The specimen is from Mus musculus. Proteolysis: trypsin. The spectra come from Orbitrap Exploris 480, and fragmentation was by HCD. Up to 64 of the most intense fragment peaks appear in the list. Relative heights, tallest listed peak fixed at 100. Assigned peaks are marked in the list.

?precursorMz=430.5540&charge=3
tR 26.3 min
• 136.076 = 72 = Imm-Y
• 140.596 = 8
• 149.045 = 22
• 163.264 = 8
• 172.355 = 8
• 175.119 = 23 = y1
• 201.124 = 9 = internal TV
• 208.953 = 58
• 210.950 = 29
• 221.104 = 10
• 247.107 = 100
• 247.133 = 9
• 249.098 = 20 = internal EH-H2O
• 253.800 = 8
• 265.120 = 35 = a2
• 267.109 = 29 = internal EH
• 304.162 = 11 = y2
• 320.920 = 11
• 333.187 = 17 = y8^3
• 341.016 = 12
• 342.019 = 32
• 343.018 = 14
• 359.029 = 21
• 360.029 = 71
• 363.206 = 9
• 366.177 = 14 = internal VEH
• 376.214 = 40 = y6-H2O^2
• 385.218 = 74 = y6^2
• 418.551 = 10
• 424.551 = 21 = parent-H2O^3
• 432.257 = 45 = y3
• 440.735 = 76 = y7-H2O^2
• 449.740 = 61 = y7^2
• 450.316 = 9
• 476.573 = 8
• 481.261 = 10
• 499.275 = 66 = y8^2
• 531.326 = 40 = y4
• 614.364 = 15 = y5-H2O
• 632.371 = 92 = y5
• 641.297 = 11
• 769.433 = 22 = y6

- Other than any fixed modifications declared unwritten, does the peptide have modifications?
  No modification to report.

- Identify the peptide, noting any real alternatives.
  EYVEHTVKER
How sure: confident, 99%